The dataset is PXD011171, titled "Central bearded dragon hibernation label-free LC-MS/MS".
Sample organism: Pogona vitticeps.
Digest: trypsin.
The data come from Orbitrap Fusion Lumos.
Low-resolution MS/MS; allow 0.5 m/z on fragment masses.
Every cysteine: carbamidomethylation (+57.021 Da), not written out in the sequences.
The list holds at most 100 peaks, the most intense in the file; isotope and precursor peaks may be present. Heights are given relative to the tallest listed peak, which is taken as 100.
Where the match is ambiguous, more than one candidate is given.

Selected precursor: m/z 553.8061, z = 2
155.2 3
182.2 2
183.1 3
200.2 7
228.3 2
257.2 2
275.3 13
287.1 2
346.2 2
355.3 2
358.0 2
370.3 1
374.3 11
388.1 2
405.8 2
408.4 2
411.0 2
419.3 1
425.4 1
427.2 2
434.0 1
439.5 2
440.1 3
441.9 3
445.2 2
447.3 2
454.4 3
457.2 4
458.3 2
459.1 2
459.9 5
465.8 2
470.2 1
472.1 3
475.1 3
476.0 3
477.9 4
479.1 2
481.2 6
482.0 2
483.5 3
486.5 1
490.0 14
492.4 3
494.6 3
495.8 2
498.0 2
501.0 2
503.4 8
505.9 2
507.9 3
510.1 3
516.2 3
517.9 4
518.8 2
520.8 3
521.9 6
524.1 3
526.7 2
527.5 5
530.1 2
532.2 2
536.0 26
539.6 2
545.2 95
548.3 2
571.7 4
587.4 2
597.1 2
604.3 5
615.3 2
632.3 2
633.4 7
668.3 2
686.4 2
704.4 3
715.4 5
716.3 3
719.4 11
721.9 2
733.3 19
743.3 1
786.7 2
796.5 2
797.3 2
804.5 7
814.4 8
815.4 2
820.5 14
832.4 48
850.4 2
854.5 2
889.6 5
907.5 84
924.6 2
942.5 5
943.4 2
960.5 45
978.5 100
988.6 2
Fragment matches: 275.3 is y(2), 374.3 is y(3), 503.4 is y(4), 632.3 is y(5), 719.4 is y(6), 820.5 is y(7), 907.5 is y(8), 978.5 is y(9), 490.0 is y(9)++, 200.2 is b(2), 287.1 is b(3), 604.3 is b(6), 733.3 is b(7), 832.4 is b(8), 960.5 is b(9), 257.2 is y(2)-H2O, 889.6 is y(8)-H2O, 183.1 is b(2)-NH3, 457.2 is b(5)-H2O, 715.4 is b(7)-H2O, 814.4 is b(8)-H2O, 942.5 is b(9)-H2O, 447.3 is a(5), 545.2 is p-H2O++
Proposed peptide: KASTSEEVKK
How sure: confident, 99%
Other contenders: none
Formula: C46H83N13O18 | Precursor mass error: -0.2 ppm | Intensity explained: 71% | Cleavages seen: 9 of 9 | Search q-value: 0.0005 | Protein match: Cofilin-1 (CFL1, A0ABM5F4G7) | Residues: 22-31 | Protein's organism: Pogona vitticeps | Precursor neutral mass: 1105.598 Da